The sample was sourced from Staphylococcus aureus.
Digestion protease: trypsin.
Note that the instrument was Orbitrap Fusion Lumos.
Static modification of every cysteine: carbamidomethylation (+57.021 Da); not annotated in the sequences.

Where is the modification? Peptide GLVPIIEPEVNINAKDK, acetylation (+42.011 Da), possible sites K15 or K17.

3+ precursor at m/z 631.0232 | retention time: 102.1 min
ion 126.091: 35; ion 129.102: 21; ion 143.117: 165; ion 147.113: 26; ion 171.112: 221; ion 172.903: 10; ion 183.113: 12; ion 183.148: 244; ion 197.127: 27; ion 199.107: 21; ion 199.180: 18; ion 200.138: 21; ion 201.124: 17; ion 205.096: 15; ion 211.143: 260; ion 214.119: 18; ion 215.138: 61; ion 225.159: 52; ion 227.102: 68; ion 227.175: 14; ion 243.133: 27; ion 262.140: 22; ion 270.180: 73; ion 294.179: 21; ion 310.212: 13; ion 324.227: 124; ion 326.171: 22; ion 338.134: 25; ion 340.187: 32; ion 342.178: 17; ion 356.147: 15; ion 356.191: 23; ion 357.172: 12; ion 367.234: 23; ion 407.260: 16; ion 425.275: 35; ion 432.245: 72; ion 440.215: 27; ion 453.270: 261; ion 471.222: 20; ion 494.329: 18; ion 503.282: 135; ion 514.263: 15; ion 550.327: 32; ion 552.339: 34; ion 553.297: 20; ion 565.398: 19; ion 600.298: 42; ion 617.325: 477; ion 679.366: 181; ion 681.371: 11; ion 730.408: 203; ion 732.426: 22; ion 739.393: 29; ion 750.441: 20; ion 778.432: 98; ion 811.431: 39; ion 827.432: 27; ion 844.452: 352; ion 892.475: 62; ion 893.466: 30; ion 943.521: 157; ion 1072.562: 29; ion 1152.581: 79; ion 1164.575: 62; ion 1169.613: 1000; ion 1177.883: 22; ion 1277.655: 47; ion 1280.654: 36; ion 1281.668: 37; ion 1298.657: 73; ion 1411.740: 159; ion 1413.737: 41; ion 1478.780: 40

site: K15 | peptide: GLVPIIEPEVNINAK(+42.01)DK. ion(s): y1 at 147.113 and y2 at 262.140 | fits: K15 | does not fit: K17.

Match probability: 90%
Interpreted peaks: 147.113 (y1 +K) | 262.140 (y2 +D) | 432.245 (y3 +K(+42.01)) | 503.282 (y4 +A) | 617.325 (y5 +N) | 730.408 (y6 +I) | 844.452 (y7 +N) | 943.521 (y8 +V) | 1072.562 (y9 +E) | 1169.613 (y10 +P) | 1298.657 (y11 +E) | 1411.740 (y12 +I) | 171.112 (b2 +GL) | 270.180 (b3 +V) | 367.234 (b4 +P) | 129.102 (y1-H2O) | 600.298 (y5-NH3) | 827.432 (y7-NH3) | 1152.581 (y10-NH3) | 1280.654 (y11-H2O) | 143.117 (a2) | 183.148 (internal PI-CO) | 197.127 (internal VP) | 199.107 (internal EP-CO) | 199.180 (internal II-CO) | 211.143 (internal PI) | 214.119 (internal VN) | 215.138 (internal IE-CO) | 227.102 (internal EP) | 227.175 (internal II) | 243.133 (internal IE) | 310.212 (internal LVP) | 324.227 (internal PII) | 326.171 (internal PEV) | 338.134 (internal EPE-H2O) | 340.187 (internal IEP) | 342.178 (internal NIN) | 356.147 (internal EPE) | 356.191 (internal NAK(+42.01)) | 440.215 (internal PEVN) | 453.270 (internal PIIE) | 471.222 (internal NAK(+42.01)D) | 550.327 (internal PIIEP) | 553.297 (internal PEVNI) | 679.366 (internal PIIEPE) | 126.091 (imm(K(ac)-NH3)) | 1281.668 (y11-H2O iso1)